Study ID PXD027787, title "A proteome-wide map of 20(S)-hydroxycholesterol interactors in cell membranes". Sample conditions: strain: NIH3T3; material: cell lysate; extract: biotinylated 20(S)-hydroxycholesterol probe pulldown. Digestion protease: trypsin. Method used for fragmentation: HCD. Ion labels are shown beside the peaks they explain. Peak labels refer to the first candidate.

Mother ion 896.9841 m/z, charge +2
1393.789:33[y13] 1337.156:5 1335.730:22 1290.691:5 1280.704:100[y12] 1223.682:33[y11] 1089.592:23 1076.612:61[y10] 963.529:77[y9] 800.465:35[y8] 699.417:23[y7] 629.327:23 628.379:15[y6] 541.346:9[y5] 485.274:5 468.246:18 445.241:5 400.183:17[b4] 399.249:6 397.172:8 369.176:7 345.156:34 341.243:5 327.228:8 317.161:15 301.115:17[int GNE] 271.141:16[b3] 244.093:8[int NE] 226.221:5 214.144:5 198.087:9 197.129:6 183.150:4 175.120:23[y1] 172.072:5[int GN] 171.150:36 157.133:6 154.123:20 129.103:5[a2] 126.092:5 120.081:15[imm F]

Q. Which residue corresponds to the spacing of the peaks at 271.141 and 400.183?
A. A difference of 129.042 is observed; it matches glutamate (E), residue mass 129.043.

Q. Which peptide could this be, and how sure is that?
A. VGNELGFLYTASGPLVR, 99%

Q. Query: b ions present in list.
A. b3 and b4.

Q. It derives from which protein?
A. Lipoyl synthase, mitochondrial (Lias, Q99M04), residues 333 to 349.

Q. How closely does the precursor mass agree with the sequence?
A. We calculate m/z 896.9832, so the error is +1.0 ppm.